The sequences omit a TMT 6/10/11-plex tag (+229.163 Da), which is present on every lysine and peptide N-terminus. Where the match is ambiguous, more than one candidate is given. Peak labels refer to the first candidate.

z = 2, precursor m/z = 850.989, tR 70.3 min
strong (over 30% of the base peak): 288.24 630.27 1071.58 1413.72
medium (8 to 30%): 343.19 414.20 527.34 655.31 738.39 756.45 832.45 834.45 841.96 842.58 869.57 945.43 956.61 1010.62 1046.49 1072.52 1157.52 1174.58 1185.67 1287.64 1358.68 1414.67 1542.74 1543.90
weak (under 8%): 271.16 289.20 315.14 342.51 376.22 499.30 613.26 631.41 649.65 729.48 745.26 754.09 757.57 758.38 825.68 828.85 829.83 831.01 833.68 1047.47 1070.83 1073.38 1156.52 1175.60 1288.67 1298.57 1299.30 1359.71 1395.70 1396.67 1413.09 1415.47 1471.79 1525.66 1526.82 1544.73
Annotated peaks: 271.16 = y2-17, 288.24 = y2, 315.14 = a1, 343.19 = b1, 414.20 = b2, 527.34 = b3, 613.26 = y5-17, 630.27 = y5, 631.41 = y5 13C, 655.31 = b4, 738.39 = b5-18, 745.26 = y6, 756.45 = b5, 757.57 = b5 13C, 832.45 = y7, 841.96 = p-18^2+, 869.57 = b6, 945.43 = y8, 956.61 = b7, 1046.49 = y9, 1047.47 = y9 13C, 1071.58 = b8, 1072.52 = b8 13C, 1156.52 = y10-18, 1157.52 = y10-17, 1174.58 = y10, 1175.60 = y10 13C, 1185.67 = b9, 1287.64 = y11, 1288.67 = y11 13C, 1298.57 = b10, 1358.68 = y12, 1359.71 = y12 13C, 1395.70 = b11-18, 1413.72 = b11, 1414.67 = b11 13C, 1526.82 = b12
Possible identities:
1. LAIQTISDNLDLR, 0.99
Intensity explained: 81%
Bonds covered: 12 of 12
Source protein: Poly(A) polymerase gamma (PAPOLG, Q9BWT3)
Protein positions: 172-184
Protein's organism: Homo sapiens

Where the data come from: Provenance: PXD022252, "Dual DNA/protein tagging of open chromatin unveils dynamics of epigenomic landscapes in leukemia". Organism(s): Homo sapiens. Cleavage enzyme: trypsin. Acquisition: CID on LTQ Orbitrap. Expect fragment mass errors of up to 0.5 m/z.